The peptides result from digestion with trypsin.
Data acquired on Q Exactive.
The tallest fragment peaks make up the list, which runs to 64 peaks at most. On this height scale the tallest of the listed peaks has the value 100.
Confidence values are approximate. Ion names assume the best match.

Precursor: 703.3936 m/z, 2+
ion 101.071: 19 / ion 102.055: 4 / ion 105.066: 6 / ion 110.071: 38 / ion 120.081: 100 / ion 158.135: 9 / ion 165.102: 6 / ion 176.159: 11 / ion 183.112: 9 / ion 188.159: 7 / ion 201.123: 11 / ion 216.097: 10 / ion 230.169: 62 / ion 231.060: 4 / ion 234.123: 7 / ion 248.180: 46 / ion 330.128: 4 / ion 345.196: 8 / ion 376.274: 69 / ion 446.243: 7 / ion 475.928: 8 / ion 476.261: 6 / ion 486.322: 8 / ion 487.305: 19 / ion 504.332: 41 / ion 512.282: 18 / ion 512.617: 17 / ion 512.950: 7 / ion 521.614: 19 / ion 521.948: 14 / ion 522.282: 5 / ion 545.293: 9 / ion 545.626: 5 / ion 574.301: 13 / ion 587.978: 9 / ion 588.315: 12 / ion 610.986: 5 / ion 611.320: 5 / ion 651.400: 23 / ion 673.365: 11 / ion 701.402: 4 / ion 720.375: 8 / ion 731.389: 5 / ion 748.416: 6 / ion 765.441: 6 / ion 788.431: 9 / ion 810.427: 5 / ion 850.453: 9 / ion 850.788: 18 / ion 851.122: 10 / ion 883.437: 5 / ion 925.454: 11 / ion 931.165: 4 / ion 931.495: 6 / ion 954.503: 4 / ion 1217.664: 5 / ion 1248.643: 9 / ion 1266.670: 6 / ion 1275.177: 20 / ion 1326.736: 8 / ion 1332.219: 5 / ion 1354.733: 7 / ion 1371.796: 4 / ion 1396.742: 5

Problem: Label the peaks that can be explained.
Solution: Imm-F (120.08), y1 (376.27), cleaved tag (230.17), b1 (345.20), b4 (720.38), y6-18^2+ (522.28), b5 (883.44), Imm-E (102.06)

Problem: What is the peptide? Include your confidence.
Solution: (+229.16)-DVFEYFK(+229.16) (prob. 95%)

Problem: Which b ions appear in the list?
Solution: b1, b4 and b5.

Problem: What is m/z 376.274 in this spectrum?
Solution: m/z 376.274 is labelled y1, which refers to the last residue (K), charge 1+.

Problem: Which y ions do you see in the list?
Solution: y1.